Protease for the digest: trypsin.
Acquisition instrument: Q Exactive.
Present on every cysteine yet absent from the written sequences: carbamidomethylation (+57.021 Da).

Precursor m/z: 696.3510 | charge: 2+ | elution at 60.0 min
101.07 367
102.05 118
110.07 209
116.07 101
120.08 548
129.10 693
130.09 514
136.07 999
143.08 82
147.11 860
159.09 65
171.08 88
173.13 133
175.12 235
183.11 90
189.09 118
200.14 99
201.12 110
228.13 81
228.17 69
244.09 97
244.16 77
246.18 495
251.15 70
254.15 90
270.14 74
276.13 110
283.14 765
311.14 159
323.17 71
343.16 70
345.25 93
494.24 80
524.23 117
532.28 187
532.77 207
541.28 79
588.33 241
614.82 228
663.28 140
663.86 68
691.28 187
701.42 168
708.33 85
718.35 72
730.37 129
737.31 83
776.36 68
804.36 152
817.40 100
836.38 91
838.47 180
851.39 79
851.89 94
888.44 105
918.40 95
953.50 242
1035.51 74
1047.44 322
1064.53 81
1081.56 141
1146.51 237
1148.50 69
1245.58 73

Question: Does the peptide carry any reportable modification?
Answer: No reportable modification.

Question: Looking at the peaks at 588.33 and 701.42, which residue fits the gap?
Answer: They sit 113.09 apart, and that matches leucine or isoleucine (L/I) (residue mass 113.08).

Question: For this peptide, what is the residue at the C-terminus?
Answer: K, lysine.

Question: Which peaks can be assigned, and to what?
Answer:
- y1, 147.11
- y2, 246.18
- y3, 345.25
- y5, 588.33
- y6, 701.42
- y7, 838.47
- y8, 953.50
- y9, 1081.56
- y9²⁺, 541.28
- y10²⁺, 614.82
- b2, 311.14
- b5, 691.28
- b6, 804.36
- b7, 918.40
- b8, 1047.44
- b8²⁺, 524.23
- b9, 1146.51
- b10, 1245.58
- y1-H2O, 129.10
- y1-NH3, 130.09
- y2-H2O, 228.17
- y9-NH3, 1064.53
- y9-H2O²⁺, 532.28
- y9-NH3²⁺, 532.77
- a2, 283.14
- a5, 663.28
- a6, 776.36
- int(IN-CO), 200.14
- int(IN), 228.13
- int(QD), 244.09
- int(HI), 251.15
- int(FQ), 276.13
- int(NEV), 343.16
- int(QDHI), 494.24
- Imm-Q, 101.07
- Imm-E, 102.05
- Imm-H, 110.07
- Imm-F, 120.08
- Imm-Y, 136.07

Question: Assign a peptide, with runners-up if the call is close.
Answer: YFQDHINEVVK
Match confidence: 0.99
Runners-up: -

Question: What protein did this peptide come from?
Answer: IQ motif containing GTPase activating protein 1 (IQGAP1, A0A671W1W4), residues 828 to 838.

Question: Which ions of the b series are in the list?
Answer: b2, b5, b6, b7, b8, b9 and b10.

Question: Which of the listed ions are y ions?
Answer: y1, y2, y3, y5, y6, y7, y8, y9 and y10.